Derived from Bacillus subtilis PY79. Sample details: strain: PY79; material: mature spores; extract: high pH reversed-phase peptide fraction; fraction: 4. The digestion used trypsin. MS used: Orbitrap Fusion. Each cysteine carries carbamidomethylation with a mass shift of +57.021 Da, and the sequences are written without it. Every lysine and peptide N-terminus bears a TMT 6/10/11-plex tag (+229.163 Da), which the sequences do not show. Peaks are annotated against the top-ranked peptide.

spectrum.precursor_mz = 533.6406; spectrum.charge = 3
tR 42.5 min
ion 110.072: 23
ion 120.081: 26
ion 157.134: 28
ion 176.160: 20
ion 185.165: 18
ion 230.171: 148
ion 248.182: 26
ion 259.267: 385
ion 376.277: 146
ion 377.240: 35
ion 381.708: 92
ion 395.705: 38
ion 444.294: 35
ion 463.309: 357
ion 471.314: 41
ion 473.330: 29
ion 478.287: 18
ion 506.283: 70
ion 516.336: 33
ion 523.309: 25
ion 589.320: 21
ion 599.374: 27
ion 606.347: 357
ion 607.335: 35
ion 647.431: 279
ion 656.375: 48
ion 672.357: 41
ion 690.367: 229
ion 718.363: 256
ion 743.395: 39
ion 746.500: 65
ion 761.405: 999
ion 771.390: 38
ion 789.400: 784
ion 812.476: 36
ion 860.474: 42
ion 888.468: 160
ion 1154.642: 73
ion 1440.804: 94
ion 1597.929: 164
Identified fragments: 444.294: y(4), 656.375: y(6) +PD, 812.476: y(7) +R, 471.314: b(2) +QI, 1154.642: b(8), 1597.929: precursor, 230.171: cleaved tag
Peptide matches: {"QITVDRPDVIGR via the M+1 peak": "long shot"}
Measured neutral mass: 1597.900 Da (M+1 peak)